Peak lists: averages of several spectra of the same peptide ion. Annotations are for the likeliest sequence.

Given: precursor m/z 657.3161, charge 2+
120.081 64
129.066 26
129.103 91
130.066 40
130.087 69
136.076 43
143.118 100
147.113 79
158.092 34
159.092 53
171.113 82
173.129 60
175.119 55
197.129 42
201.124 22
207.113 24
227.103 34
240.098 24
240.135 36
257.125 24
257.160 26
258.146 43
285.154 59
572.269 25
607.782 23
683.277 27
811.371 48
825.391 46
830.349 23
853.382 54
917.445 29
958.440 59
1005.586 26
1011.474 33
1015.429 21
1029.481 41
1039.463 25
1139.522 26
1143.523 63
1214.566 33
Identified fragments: 120.08 is imm. F, 129.10 is y_1-18, 130.09 is y_1-17, 143.12 is a_2, 147.11 is y_1, 159.09 is imm. W, 171.11 is b_2, 257.13 is int ANA, 257.16 is a_3, 258.15 is y_2-17, 285.15 is b_3, 572.27 is y_9^2+, 607.78 is y_10^2+, 811.37 is y_6, 825.39 is a_8, 853.38 is b_8, 958.44 is y_7, 1011.47 is y_8-18, 1029.48 is y_8, 1039.46 is b_9, 1143.52 is y_9, 1214.57 is y_10
Proposed sequence: VANAFAQEWQK, carrying a sodium ion in place of a proton (+21.982 Da) at an undetermined site [very high]

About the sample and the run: The biological source of the sample is Escherichia coli. The data were collected using HCD fragmentation.